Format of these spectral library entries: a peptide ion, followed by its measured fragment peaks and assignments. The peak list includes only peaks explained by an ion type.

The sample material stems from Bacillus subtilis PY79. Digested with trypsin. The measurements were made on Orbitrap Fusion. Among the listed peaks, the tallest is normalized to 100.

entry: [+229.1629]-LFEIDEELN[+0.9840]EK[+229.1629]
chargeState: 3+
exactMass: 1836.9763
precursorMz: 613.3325
mz:102.06; I:21; label:imm(E)
mz:120.08; I:7; label:imm(F)
mz:215.14; I:4; label:internal EI-CO
mz:217.08; I:8; label:internal DE-CO
mz:227.07; I:2; label:internal DE-H2O
mz:229.12; I:6; label:internal ID
mz:230.17; I:34; label:whole tag
mz:241.08; I:6; label:internal EE-H2O
mz:243.13; I:2; label:internal EI
mz:245.08; I:15; label:internal DE
mz:259.09; I:4; label:internal EE
mz:315.26; I:8; label:a1
mz:343.26; I:20; label:b1
mz:356.11; I:2; label:internal DEE-H2O
mz:374.12; I:2; label:internal DEE
mz:376.28; I:59; label:y1
mz:462.33; I:2; label:a2
mz:487.31; I:8; label:y2-H2O
mz:490.32; I:19; label:b2
mz:505.32; I:53; label:y2
mz:591.37; I:10; label:a3
mz:602.34; I:5; label:y3-H2O
mz:603.32; I:9; label:y3-NH3
mz:619.37; I:54; label:b3
mz:620.35; I:100; label:y3
mz:704.46; I:6; label:a4
mz:714.44; I:2; label:b4-H2O
mz:715.43; I:3; label:y4-H2O
mz:732.45; I:20; label:b4
mz:829.47; I:3; label:b5-H2O
mz:844.46; I:2; label:y5-H2O
mz:847.48; I:88; label:b5
mz:862.48; I:3; label:y5
mz:948.53; I:12; label:a6
mz:976.52; I:44; label:b6
mz:1077.57; I:14; label:a7
mz:1087.55; I:2; label:b7-H2O
mz:1105.56; I:32; label:b7
$$$$
Estimated confidence: firm, 99%

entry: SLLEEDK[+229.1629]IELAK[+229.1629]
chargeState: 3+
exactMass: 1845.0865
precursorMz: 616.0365
mz:102.06; I:10; label:imm(E)
mz:173.13; I:78; label:a2
mz:201.12; I:45; label:b2
mz:230.17; I:96; label:whole tag
mz:314.21; I:9; label:b3
mz:376.28; I:100; label:y1
mz:447.31; I:59; label:y2
mz:560.40; I:57; label:y3
mz:602.34; I:24; label:internal EDK[+229.1629]
mz:671.43; I:10; label:y4-H2O
mz:689.44; I:61; label:y4
mz:715.42; I:15; label:internal EDK[+229.1629]I
mz:731.38; I:22; label:internal EEDK[+229.1629]
mz:802.53; I:20; label:y5
mz:1159.78; I:56; label:y6
mz:1274.81; I:29; label:y7
mz:1385.84; I:13; label:y8-H2O
mz:1403.86; I:52; label:y8
mz:1514.89; I:18; label:y9-H2O
mz:1532.90; I:60; label:y9
mz:1645.98; I:46; label:y10
$$$$
Estimated confidence: firm, 99%